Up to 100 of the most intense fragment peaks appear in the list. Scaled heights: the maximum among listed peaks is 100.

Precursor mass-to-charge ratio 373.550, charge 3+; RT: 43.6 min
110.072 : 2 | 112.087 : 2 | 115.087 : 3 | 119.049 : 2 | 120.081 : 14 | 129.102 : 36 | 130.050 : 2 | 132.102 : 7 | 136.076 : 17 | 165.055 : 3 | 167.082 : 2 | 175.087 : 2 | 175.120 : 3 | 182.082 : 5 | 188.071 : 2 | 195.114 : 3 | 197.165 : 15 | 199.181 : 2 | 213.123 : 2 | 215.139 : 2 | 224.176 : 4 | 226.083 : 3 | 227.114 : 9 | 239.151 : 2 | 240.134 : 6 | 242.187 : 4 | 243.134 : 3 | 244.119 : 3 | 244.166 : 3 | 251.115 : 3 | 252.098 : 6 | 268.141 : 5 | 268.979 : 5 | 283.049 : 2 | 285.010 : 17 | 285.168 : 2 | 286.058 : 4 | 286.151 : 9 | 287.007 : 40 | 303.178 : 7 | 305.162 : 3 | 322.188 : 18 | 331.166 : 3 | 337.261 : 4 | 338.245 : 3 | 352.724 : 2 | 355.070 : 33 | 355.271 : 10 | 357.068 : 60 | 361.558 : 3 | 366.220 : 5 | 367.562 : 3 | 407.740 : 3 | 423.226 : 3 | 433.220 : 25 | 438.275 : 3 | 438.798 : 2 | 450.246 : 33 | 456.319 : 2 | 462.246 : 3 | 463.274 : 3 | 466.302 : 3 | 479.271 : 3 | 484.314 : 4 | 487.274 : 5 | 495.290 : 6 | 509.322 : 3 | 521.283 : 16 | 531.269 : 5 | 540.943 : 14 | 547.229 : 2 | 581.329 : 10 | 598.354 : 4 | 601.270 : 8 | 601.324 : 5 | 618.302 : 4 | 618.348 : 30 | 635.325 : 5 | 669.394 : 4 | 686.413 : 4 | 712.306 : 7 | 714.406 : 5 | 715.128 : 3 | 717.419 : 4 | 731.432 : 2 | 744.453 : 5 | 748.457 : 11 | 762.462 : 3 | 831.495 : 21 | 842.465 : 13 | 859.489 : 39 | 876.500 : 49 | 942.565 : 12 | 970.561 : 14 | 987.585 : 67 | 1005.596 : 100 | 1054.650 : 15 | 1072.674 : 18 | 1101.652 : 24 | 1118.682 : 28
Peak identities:
112.087: imm(R-NH3)
120.081: imm(F)
224.176: b2-H2O
242.187: b2
305.162: y2-NH3
322.188: y2
337.261: b3-H2O
338.245: b3-NH3
355.271: b3
433.220: y3-NH3
450.246: y3
456.319: a4
466.302: b4-H2O
484.314: b4
521.283: y4
581.329: b5-NH3
598.354: b5
618.302: y5-NH3
635.325: y5
669.394: b6
Shortlist:
  KILENAQRF 99%
Mods: none
Elemental formula: C50H83N15O14
Calculated mass: 1117.6244 Da
Intensity explained: 16%
From protein: Signal transducer and activator of transcription 1-alpha/beta (STAT1, P42224)
Protein positions: 114-122
Observed mass: 1117.628 Da
Order not shown by the fragments: K1-I2, R8-F9
Likely interfering peptide: SRFARLQKL/3 at m/z 373.57, with y1 132.102, b4 462.246, b5 618.348, b6 731.432, b7 859.489, b8 987.585

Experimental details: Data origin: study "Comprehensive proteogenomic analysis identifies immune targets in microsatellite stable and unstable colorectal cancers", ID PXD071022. Organism: Homo sapiens. Recorded for this sample: material: primary tumor tissue (colon); clinical group: colorectal adenocarcinoma; extract: HLA class I peptides (W6/32 immunoprecipitation). Keep in mind that nobody digested this sample with a protease before measuring it. For these measurements the instrument was Orbitrap Ascend.